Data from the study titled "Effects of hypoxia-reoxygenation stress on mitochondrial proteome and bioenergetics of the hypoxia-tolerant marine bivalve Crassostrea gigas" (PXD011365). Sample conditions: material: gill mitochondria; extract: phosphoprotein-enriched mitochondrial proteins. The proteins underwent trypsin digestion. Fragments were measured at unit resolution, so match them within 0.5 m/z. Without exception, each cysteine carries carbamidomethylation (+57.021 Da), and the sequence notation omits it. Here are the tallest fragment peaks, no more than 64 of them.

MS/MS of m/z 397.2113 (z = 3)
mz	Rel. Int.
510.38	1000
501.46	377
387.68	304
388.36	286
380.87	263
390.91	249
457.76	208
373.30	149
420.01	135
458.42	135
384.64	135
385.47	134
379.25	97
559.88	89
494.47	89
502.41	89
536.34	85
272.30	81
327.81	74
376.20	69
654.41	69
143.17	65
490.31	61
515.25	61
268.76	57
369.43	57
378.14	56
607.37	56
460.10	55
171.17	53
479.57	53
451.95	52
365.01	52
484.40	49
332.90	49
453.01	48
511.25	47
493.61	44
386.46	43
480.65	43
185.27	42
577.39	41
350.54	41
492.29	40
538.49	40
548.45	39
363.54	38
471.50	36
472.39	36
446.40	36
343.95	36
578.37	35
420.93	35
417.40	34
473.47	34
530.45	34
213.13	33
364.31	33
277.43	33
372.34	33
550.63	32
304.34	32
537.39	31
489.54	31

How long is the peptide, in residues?
10 residues in total.

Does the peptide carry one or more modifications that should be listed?
No reportable modification.

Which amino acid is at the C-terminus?
R = arginine.

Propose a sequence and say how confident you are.
AVKPEEYTPR (very high, 99%)

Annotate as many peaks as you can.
[(272.30, "y2"), (373.30, "y3"), (536.34, "y4"), (510.38, "y8²⁺"), (559.88, "y9²⁺"), (171.17, "b2"), (654.41, "b6"), (501.46, "y8-H2O²⁺"), (379.25, "b4-NH3"), (537.39, "y4 isotope")]